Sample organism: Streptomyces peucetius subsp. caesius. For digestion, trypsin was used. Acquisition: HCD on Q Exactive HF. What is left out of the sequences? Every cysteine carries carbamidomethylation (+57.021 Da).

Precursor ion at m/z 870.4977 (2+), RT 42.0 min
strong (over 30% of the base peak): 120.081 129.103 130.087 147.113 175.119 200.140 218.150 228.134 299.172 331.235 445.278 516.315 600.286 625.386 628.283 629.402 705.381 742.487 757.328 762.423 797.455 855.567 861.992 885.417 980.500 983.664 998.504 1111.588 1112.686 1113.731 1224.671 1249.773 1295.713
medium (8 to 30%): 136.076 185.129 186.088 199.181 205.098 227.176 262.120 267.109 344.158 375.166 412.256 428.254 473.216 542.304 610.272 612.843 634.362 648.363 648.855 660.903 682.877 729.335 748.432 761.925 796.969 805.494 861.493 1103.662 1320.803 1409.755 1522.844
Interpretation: FGGSAAHEKLLLANLAK
Match probability: 99%
Other candidates: none close
Modifications: none
Calculated mass: 1738.9730 Da
Share of listed intensity explained: 84%
Observed mass: 1738.981 Da
Marked peaks: imm F = 120.081; y1-H2O = 129.103; y1-NH3 = 130.087; y1 = 147.113; int. LA = 185.129; int. AN = 186.088; int. LL-CO = 199.181; y2-H2O = 200.140; b2 = 205.098; y2 = 218.150; int. LL = 227.176; int. NL = 228.134; b3 = 262.120; int. HE = 267.109; int. LAN = 299.172; y3 = 331.235; int. LLAN = 412.256; y4-NH3 = 428.254; y4 = 445.278; b6-H2O = 473.216; y5 = 516.315; a7 = 600.286; b7-H2O = 610.272; b12^2+ = 612.843; y11^2+ = 625.386; b7 = 628.283; y6 = 629.402; b13^2+ = 648.363; y12^2+ = 660.903; b14^2+ = 705.381; a8 = 729.335; y7 = 742.487; b8 = 757.328; b15^2+ = 761.925; b15^2+ iso1 = 762.423; y16^2+ = 796.969; y8 = 855.567; parent-H2O^2+ = 861.493; parent-NH3^2+ = 861.992; b9 = 885.417; b10-H2O = 980.500; y9 = 983.664; b10 = 998.504; b11 = 1111.588; b12 = 1224.671; y11 = 1249.773; b13 = 1295.713; y12 = 1320.803; b14 = 1409.755; b15 = 1522.844